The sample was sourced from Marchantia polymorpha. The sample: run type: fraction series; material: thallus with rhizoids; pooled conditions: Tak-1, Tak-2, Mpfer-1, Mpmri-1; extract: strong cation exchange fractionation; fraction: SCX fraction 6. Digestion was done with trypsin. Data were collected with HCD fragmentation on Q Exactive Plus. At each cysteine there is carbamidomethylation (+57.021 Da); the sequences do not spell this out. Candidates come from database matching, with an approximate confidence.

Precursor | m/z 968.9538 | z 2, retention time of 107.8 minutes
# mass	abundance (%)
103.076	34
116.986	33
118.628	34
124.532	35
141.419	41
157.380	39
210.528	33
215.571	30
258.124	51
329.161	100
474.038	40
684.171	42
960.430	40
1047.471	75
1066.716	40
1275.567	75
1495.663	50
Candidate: WAALGYDISDDQQDIAR, 90%
PTMs: none; Monoisotopic mass: 1935.8963 Da; Error: -1.7 ppm; Share of listed intensity explained: 49%; Backbone bonds with an ion: 6 of 16; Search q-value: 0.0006; Measured neutral mass: 1935.893 Da; Residues whose order the peaks leave open: W1-A2, G5-Y6, D7-I8, D10-R17
Interpreted peaks:
b2: 258.124
b3: 329.161
y8: 960.430
y9: 1047.471
y11: 1275.567
y13: 1495.663